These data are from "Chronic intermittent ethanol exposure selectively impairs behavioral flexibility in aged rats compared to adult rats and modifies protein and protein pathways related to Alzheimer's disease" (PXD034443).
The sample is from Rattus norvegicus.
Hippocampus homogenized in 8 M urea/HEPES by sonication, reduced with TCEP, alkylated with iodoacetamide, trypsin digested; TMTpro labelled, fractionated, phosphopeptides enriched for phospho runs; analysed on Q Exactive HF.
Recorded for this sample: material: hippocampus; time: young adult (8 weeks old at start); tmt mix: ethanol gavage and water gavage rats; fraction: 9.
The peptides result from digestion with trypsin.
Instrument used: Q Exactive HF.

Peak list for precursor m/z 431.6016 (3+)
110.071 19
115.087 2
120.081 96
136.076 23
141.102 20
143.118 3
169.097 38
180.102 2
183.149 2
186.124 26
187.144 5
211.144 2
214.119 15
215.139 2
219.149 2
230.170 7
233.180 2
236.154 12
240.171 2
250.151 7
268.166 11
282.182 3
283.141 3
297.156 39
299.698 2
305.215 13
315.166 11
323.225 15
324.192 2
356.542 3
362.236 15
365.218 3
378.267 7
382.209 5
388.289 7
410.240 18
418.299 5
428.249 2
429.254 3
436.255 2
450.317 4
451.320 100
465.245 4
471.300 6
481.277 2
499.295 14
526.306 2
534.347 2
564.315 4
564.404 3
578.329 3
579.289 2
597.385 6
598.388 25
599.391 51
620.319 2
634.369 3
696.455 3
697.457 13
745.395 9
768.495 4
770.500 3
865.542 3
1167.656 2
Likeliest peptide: NVTLPAVFK[+304.2071]
Estimated probability: 99%
Competing matches: none
Molecular formula: C55[13C]7H102N12[15N]2O15
Calculated mass: 1291.7825 Da
Share of listed intensity explained: 63%
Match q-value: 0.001
Precursor neutral mass: 1291.783 Da
Residues whose order the peaks leave open: N1-V2
Explained peaks: 120.081 -> immonium F, 141.102 -> int. PA-CO, 169.097 -> int. PA, 183.149 -> int. LP-CO, 186.124 -> a2, 187.144 -> int. TL-CO, 211.144 -> int. LP, 214.119 -> b2, 215.139 -> int. TL, 268.166 -> int. PAV, 282.182 -> int. LPA, 297.156 -> b3-H2O, 299.698 -> y2 2+, 305.215 -> intact tag, 315.166 -> b3, 410.240 -> b4-H2O, 428.249 -> b4, 451.320 -> y1, 578.329 -> b6-H2O, 598.388 -> y2, 697.457 -> y3, 768.495 -> y4, 865.542 -> y5